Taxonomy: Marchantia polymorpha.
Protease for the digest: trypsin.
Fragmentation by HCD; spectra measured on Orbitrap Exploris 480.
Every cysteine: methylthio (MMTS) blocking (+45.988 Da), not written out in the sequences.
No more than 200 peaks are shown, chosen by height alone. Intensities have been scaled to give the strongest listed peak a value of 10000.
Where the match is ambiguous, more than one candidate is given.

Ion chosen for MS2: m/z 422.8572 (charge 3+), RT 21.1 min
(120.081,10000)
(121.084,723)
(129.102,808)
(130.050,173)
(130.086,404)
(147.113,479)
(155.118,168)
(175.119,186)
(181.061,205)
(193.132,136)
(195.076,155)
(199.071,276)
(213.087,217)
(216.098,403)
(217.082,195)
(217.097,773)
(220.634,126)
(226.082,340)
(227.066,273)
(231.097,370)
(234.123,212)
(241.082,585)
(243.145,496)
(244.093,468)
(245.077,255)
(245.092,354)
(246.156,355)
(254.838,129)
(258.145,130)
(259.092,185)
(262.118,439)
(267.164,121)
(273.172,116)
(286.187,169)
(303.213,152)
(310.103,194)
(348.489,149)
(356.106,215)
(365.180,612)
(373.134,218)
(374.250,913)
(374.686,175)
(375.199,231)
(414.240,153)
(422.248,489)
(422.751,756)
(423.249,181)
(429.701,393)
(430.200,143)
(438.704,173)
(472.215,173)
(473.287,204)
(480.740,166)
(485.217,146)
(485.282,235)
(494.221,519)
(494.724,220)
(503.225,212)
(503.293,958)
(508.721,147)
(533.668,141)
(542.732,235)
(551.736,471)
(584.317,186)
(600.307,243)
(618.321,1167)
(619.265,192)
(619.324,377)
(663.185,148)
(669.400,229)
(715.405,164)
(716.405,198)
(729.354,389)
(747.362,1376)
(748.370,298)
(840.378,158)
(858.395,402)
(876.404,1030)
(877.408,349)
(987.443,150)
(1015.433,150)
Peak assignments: 120.081: immonium F | 121.084: immonium F 13C | 129.102: y(1)-H2O | 130.086: y(1)-NH3 | 147.113: y(1) | 216.098: int NE-CO | 217.082: int ED-CO | 226.082: int NE-H2O | 227.066: int ED-H2O | 231.097: int EE-CO | 234.123: a(2) | 241.082: int EE-H2O | 243.145: y(4)-H2O++ | 244.093: int NE | 245.077: int ED | 245.092: b(2)-NH3 | 259.092: int EE | 262.118: b(2) | 286.187: y(2)-NH3 | 303.213: y(2) | 365.180: y(6)-H2O++ | 373.134: int NEE | 374.250: y(3) | 429.701: y(7)-H2O++ | 430.200: y(7)-H2O++ 13C | 438.704: y(7)++ | 472.215: int DEAR | 485.282: y(4)-H2O | 494.221: y(8)-H2O++ | 494.724: y(8)-H2O++ 13C | 503.225: y(8)++ | 503.293: y(4) | 551.736: y(9)-NH3++ | 600.307: y(5)-H2O | 618.321: y(5) | 619.324: y(5) 13C | 729.354: y(6)-H2O | 747.362: y(6) | 748.370: y(6) 13C | 858.395: y(7)-H2O | 876.404: y(7) | 877.408: y(7) 13C | 987.443: y(8)-H2O
Proposed peptides: {"FNEEEDEARK": "99%"}
Precursor mass error: -2.1 ppm; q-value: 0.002